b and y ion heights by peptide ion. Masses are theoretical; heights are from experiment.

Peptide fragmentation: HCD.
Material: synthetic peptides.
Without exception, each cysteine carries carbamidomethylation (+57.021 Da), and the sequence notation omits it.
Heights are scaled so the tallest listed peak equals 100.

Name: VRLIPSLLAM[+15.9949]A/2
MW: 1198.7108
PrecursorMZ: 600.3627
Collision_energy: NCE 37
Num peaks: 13
237.090 51 y2
256.177 12 b2
308.127 18 y3
333.719 3 b6(2+)
369.261 7 b3
390.261 10 b7(2+)
421.212 4 y4
446.803 5 b8(2+)
482.345 22 b4
666.430 27 b6
779.514 100 b7
892.598 43 b8
963.635 32 b9

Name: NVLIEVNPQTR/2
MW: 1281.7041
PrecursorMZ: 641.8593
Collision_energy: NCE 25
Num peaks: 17
175.119 3 y1
214.119 93 b2
276.167 3 y2
327.203 100 b3
422.220 2 y7(2+)
440.287 21 b4
478.762 4 y8(2+)
501.278 34 y4
535.304 15 y9(2+)
569.329 15 b5
615.321 40 y5
668.398 7 b6
714.389 40 y6
782.441 3 b7
843.432 89 y7
956.516 73 y8
1069.600 55 y9

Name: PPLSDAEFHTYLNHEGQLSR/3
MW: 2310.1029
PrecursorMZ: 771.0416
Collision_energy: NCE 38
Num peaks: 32
175.119 35 y1
195.113 10 b2
262.151 16 y2
308.197 21 b3
375.235 9 y3
395.229 8 b4
413.712 16 y7(2+)
470.733 9 y8(2+)
497.735 37 b9(2+)
503.294 5 y4
510.256 25 b5
548.259 31 b10(2+)
560.315 100 y5
581.293 8 b6
608.807 5 y10(2+)
689.358 66 y6
710.336 50 b7
727.860 18 y12(2+)
801.395 16 y13(2+)
826.417 64 y7
857.404 46 b8
901.434 15 y15(2+)
940.460 95 y8
994.463 15 b9
1002.464 18 y17(2+)
1053.544 63 y9
1059.006 13 y18(2+)
1095.510 4 b10
1107.532 5 y19(2+)
1216.607 60 y10
1317.655 51 y11
1454.714 17 y12

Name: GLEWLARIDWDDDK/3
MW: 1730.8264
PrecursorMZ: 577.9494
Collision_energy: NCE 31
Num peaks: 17
147.113 23 y1
171.113 45 b2
262.140 36 y2
300.155 9 b3
377.167 14 y3
486.235 4 b4
492.194 6 y4
531.746 7 y8(2+)
567.265 43 y9(2+)
623.807 60 y10(2+)
678.273 16 y5
716.846 94 y11(2+)
781.368 100 y12(2+)
793.300 6 y6
906.384 4 y7
1133.522 3 y9
1246.606 2 y10

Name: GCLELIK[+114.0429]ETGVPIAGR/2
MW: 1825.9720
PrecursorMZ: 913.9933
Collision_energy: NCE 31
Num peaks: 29
175.119 5 y1
218.059 20 b2
232.140 13 y2
303.178 13 y3
331.143 16 b3
416.262 1 y4
460.186 28 b4
513.314 100 y5
571.320 4 y10(2+)
573.270 29 b5
612.383 8 y6
627.862 4 y11(2+)
669.404 26 y7
684.404 3 y12(2+)
686.354 15 b6
748.925 2 y13(2+)
770.452 37 y8
805.467 2 y14(2+)
885.483 1 y15(2+)
899.495 53 y9
928.492 7 b7
1057.535 3 b8
1141.632 73 y10
1158.582 2 b9
1215.604 1 b10
1254.716 30 y11
1314.672 7 b11
1367.801 17 y12
1496.843 7 y13

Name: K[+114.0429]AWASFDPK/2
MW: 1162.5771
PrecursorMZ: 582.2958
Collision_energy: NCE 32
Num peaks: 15
147.113 9 y1
244.166 100 y2
297.150 2 y5(2+)
314.182 12 b2
359.193 3 y3
500.262 18 b3
506.261 2 y4
571.299 10 b4
593.293 9 y5
658.331 3 b5
664.330 14 y6
805.399 2 b6
850.409 29 y7
920.426 11 b7
921.446 14 y8

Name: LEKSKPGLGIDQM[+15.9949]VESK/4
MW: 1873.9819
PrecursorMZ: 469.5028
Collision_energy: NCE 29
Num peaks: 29
147.113 18 y1
231.632 4 y4(2+)
234.145 70 y2
243.134 36 b2
305.149 6 y5(2+)
342.208 2 b6(2+)
363.187 46 y3
369.179 3 y6(2+)
371.229 4 b3
380.220 3 b11(3+)
422.907 3 b12(3+)
427.261 3 b8(2+)
455.771 16 b9(2+)
458.261 7 b4
462.256 98 y4
471.918 11 b13(3+)
512.313 17 b10(2+)
569.827 100 b11(2+)
586.356 5 b5
609.291 31 y5
633.856 61 b12(2+)
707.374 8 b13(2+)
709.371 1 y13(2+)
737.350 2 y6
740.430 3 b7
852.377 1 y7
853.514 2 b8
910.536 5 b9
1138.647 2 b11

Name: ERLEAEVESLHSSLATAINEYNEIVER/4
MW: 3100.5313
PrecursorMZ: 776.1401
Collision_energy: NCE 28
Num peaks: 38
175.119 20 y1
300.161 3 b5(2+)
304.162 23 y2
380.203 7 y6(2+)
403.230 37 y3
478.738 3 b8(2+)
516.314 27 y4
578.796 10 b10(2+)
583.278 7 y9(2+)
584.964 7 b16(3+)
608.643 3 b17(3+)
645.357 30 y5
647.325 7 b11(2+)
690.841 7 b12(2+)
725.862 10 y12(2+)
727.366 30 b20(3+)
728.357 13 b6
734.357 7 b13(2+)
759.400 77 y6
790.899 33 b14(2+)
826.418 73 b15(2+)
827.426 30 b7
862.749 13 b23(3+)
876.942 40 b16(2+)
904.955 13 y16(2+)
912.460 100 b17(2+)
922.463 67 y7
939.470 33 y25(3+)
956.468 13 b8
969.002 40 b18(2+)
1026.024 17 b19(2+)
1043.500 13 b9
1051.505 37 y8
1090.545 27 b20(2+)
1156.584 10 b10
1165.548 43 y9
1172.077 7 b21(2+)
1293.643 7 b11